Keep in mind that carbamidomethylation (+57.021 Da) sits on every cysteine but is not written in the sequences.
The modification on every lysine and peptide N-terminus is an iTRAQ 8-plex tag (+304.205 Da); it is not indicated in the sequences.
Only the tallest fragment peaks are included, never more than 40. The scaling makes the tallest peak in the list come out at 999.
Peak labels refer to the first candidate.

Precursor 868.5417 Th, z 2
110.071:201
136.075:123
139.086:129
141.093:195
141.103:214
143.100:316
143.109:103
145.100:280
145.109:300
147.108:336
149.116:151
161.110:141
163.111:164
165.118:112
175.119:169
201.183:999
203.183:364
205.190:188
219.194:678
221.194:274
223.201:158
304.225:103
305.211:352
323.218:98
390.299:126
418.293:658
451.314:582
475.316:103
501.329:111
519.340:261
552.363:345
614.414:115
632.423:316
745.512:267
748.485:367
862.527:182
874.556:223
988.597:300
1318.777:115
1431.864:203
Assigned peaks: 451.314 y1 +K; 552.363 y2 +T; 748.485 y4 +PV; 862.527 y5 +N; 1318.777 y9; 418.293 b1 +L; 519.340 b2 +T; 632.423 b3 +L; 745.512 b4 +L; 874.556 b5 +E; 988.597 b6 +N; 501.329 b2-H2O; 614.414 b3-H2O; 390.299 a1; 305.211 intact tag
Sequences that fit:
1) LTLLENPVTK, secure, 99%
Precursor error: -0.9 ppm; Intensity explained: 41%; Bonds covered: 8 of 9; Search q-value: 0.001; Protein match: Uncharacterized protein (PCOR1329_LOCUS16946, A0ABN9R1Z7); Residues: 117-126

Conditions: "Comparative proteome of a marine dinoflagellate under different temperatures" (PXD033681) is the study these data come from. Taxon: Prorocentrum donghaiense. The study asks how temperature changes the proteome of the marine dinoflagellate Prorocentrum donghaiense. Cultures were acclimated semi-continuously at 19, 22, 25 and 28 °C, and two biological replicates per temperature were combined in one iTRAQ 8-plex set that was fractionated before LC-MS/MS. Sample conditions: material: cells; medium: K medium in filtered seawater (30 psu); itraq mix: 19, 22, 25 and 28 °C, two biological replicates each. The digestion used trypsin. Tandem mass spectra were obtained on Q Exactive by means of HCD fragmentation.